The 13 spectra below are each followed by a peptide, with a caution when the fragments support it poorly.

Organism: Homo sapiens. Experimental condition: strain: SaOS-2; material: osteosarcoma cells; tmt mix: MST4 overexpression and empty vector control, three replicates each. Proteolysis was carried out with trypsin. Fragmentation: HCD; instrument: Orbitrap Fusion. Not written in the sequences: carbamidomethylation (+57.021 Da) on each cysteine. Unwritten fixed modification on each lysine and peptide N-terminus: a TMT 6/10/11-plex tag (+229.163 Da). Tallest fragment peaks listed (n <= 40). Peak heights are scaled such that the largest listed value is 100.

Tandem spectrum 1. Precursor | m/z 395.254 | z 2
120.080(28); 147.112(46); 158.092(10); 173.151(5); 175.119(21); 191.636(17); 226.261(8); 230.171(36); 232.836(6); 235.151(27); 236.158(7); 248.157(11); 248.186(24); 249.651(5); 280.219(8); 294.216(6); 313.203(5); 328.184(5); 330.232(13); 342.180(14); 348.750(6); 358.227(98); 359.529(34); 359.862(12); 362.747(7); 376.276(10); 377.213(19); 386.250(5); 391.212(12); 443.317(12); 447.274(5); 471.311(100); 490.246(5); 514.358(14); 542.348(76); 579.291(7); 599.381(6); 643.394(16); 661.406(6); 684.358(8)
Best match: no confident match

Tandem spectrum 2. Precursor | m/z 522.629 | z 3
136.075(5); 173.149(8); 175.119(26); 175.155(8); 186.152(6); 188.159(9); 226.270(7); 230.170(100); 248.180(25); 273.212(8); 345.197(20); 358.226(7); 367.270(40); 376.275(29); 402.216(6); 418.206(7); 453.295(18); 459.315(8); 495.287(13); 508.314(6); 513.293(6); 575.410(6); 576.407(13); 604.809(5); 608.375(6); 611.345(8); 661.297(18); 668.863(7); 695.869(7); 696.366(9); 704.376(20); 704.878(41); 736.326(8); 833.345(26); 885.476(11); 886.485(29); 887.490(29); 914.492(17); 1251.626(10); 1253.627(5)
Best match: unidentified

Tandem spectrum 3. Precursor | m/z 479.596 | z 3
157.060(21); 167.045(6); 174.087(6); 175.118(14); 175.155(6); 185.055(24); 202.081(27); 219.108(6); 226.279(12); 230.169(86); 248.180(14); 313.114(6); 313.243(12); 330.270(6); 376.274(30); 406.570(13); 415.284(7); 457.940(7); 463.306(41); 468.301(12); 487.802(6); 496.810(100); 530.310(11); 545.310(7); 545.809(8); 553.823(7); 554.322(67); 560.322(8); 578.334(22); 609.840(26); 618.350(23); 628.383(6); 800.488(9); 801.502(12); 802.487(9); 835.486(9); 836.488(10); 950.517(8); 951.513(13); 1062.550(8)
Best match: unidentified

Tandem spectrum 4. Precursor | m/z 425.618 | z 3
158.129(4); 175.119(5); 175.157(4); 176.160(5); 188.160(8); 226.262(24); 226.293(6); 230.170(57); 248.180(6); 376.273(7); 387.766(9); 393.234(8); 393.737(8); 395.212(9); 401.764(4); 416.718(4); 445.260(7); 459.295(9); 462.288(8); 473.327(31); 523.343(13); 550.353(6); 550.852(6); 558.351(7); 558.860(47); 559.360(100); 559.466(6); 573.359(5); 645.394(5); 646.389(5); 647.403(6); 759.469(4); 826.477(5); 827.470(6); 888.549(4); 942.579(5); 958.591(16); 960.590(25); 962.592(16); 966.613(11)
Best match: none found

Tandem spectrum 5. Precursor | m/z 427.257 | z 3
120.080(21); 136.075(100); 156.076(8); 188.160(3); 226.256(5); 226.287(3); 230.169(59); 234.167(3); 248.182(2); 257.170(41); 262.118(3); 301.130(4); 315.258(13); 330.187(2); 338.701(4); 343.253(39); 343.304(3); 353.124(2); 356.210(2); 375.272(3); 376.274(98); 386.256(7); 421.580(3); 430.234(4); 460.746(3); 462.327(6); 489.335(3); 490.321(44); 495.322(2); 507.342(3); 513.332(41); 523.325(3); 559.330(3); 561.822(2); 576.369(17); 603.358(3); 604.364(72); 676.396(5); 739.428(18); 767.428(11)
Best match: unknown

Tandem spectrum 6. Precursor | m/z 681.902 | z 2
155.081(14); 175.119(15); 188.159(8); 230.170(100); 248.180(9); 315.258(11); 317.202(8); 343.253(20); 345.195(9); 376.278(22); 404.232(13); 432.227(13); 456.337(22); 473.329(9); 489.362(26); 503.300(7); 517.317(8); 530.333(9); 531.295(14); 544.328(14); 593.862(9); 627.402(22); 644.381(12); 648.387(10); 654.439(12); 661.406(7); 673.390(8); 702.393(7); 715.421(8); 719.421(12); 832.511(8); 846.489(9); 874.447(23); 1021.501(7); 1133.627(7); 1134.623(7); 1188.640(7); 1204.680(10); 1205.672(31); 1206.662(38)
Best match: SSLGQGDLK (highly likely, 85%)
Explained peaks: 230.170 -> tag ion | 317.202 -> b1 | 376.278 -> y1 | 404.232 -> b2 | 489.362 -> y2 | 517.317 -> b3 | 644.381 -> y4-NH3 | 661.406 -> y4 | 673.390 -> precursor-NH3(2+) | 702.393 -> b5 | 846.489 -> y6 | 874.447 -> b7

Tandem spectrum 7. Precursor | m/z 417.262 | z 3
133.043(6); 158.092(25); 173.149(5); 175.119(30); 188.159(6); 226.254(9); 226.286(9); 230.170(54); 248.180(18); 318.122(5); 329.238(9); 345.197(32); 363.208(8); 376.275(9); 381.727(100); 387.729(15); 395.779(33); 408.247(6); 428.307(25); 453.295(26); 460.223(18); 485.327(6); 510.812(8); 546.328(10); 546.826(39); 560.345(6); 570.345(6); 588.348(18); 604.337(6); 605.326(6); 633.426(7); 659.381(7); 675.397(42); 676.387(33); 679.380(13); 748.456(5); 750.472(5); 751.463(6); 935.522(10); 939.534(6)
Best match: no confident match

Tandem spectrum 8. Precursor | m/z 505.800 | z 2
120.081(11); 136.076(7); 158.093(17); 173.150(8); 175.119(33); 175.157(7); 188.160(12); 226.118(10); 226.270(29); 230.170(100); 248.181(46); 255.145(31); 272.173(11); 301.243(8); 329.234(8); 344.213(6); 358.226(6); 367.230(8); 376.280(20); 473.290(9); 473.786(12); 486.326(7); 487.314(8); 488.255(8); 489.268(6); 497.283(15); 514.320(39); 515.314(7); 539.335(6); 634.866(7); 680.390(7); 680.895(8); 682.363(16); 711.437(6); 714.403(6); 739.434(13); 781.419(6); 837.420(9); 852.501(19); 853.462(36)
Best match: VGQPQPR (less likely, 30%)
Explained peaks: 158.093 -> y1-NH3 | 175.119 -> y1 | 230.170 -> tag ion | 255.145 -> y2-NH3 | 272.173 -> y2 | 301.243 -> a1 | 329.234 -> b1 | 486.326 -> a3 | 497.283 -> y4 | 514.320 -> b3 | 682.363 -> y6 | 711.437 -> a5 | 739.434 -> b5

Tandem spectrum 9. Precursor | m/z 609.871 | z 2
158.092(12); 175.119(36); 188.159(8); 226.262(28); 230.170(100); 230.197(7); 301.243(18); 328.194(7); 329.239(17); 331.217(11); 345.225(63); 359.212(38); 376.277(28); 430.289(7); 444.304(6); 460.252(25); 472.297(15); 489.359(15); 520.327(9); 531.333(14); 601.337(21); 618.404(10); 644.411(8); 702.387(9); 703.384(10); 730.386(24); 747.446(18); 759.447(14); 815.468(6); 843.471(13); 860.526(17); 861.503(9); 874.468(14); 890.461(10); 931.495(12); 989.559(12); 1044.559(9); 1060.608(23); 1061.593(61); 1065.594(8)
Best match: no peptide assigned

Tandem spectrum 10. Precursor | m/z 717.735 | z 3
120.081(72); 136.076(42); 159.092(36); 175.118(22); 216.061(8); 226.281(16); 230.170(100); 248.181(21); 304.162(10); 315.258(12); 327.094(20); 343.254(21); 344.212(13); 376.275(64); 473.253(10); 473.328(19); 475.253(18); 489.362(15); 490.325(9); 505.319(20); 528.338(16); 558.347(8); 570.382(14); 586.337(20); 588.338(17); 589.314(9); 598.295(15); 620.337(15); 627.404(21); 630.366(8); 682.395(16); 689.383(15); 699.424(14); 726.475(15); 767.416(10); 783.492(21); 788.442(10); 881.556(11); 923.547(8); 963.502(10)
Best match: GIQVVGWTVNTFDEK (highly likely, 90%)
Explained peaks: 120.081 -> immonium F | 159.092 -> immonium W | 230.170 -> tag ion | 376.275 -> y1 | 505.319 -> y2 | 528.338 -> b3 | 620.337 -> y3 | 627.404 -> b4 | 726.475 -> b5 | 767.416 -> y4 | 783.492 -> b6

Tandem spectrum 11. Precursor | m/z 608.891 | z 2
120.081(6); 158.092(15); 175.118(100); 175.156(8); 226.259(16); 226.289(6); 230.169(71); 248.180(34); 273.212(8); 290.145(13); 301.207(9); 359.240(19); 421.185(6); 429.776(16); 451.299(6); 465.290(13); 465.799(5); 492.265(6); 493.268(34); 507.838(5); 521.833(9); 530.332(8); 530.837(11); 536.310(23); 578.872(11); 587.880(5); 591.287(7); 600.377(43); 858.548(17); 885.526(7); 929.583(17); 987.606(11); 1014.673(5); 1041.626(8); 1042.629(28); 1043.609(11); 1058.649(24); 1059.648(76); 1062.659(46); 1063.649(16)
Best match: not identified

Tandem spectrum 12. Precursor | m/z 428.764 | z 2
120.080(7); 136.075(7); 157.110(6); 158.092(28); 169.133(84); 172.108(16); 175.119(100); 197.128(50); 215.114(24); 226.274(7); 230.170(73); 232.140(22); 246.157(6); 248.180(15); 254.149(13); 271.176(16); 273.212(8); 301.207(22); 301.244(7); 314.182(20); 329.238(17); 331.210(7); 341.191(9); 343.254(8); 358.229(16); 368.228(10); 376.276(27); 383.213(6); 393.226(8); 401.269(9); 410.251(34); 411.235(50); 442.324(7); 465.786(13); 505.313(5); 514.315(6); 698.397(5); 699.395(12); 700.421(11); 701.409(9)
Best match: not identified

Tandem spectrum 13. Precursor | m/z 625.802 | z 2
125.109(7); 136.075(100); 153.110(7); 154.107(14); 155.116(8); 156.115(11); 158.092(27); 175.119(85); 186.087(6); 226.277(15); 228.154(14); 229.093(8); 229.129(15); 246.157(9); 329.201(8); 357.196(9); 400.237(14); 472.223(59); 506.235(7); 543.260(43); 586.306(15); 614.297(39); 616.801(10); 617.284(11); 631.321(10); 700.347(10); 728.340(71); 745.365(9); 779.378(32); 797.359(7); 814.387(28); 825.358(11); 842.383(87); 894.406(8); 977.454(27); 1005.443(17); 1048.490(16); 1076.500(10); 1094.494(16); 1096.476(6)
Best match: no reliable match